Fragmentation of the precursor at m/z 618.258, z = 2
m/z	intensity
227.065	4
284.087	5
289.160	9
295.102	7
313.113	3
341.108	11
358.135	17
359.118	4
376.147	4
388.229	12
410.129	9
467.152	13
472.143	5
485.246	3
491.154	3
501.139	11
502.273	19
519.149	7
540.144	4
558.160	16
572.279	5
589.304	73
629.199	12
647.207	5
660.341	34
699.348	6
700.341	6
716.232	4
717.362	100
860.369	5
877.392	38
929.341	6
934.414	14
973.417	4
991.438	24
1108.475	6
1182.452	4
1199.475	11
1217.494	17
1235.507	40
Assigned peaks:
| m/z | ion |
|---|---|
| 227.07 | b2-H2O |
| 284.09 | b3-H2O |
| 289.16 | y2 |
| 341.11 | b4-H2O |
| 359.12 | b4 |
| 388.23 | y3 |
| 485.25 | y4-NH3 |
| 491.15 | a5 |
| 501.14 | b5-H2O |
| 502.27 | y4 |
| 519.15 | b5 |
| 558.16 | b6-H2O |
| 572.28 | y5-NH3 |
| 589.30 | y5 |
| 629.20 | b7-H2O |
| 647.21 | b7 |
| 660.34 | y6 |
| 699.35 | y7-H2O |
| 700.34 | y7-NH3 |
| 716.23 | b8-H2O |
| 717.36 | y7 |
| 860.37 | y8-NH3 |
| 877.39 | y8 |
| 929.34 | b10-H2O |
| 934.41 | y9 |
| 973.42 | y10-H2O |
| 991.44 | y10 |
| 1235.51 | parent |
Assignment: EDGGC[+57.0215]GASNVNR
Reliability: almost certain, 99%
Elemental formula: C45H74N18O21S | Calculated monoisotopic mass: 1234.4997 Da | Explained intensity: 83% | Cleavages seen: 9 of 11 | Species: Caulobacter vibrioides

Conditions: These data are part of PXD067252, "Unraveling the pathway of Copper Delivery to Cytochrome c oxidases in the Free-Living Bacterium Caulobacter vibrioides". Species: Caulobacter vibrioides NA1000. Sample details: strain: NA1000; material: whole cells. Digestion enzyme: trypsin. Mass spectrometer: timsTOF Pro.